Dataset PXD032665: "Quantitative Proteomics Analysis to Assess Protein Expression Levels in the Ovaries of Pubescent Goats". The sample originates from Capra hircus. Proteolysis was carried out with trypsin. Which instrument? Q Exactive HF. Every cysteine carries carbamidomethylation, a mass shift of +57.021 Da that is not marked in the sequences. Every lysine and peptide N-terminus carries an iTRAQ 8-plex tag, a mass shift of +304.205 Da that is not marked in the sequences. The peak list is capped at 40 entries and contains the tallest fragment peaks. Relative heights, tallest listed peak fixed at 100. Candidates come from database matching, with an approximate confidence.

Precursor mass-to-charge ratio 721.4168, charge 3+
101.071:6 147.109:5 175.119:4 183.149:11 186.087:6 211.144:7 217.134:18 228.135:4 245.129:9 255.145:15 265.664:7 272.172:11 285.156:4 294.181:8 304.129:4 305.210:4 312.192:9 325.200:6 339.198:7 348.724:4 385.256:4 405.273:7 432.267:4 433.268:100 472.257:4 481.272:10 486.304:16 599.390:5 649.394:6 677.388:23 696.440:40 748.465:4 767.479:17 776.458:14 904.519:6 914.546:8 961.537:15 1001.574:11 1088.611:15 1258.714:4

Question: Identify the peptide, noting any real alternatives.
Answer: QPFVQGLSSFAPITLPR (90%)

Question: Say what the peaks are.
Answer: 101.071 (imm Q) | 175.119 (y1+) | 183.149 (internal PI-CO) | 186.087 (internal QG) | 211.144 (internal PI) | 217.134 (internal PF-CO) | 228.135 (internal VQ) | 245.129 (internal PF) | 255.145 (y2-NH3+) | 272.172 (y2+) | 285.156 (internal VQG) | 294.181 (internal PIT-H2O) | 312.192 (internal PIT) | 348.724 (y6++) | 385.256 (y3+) | 405.273 (a1+) | 433.268 (b1+) | 472.257 (internal PFVQ) | 486.304 (y4+) | 599.390 (y5+) | 649.394 (a3+) | 677.388 (b3+) | 696.440 (y6+) | 748.465 (a4+) | 767.479 (y7+) | 776.458 (b4+) | 904.519 (b5+) | 914.546 (y8+) | 961.537 (b6+) | 1001.574 (y9+) | 1088.611 (y10+) | 1258.714 (y12+)

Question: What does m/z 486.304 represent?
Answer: The identity of the m/z 486.304 peak is y4+: the last 4 residues (TLPR), charge 1+.

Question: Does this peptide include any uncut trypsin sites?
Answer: No missed sites.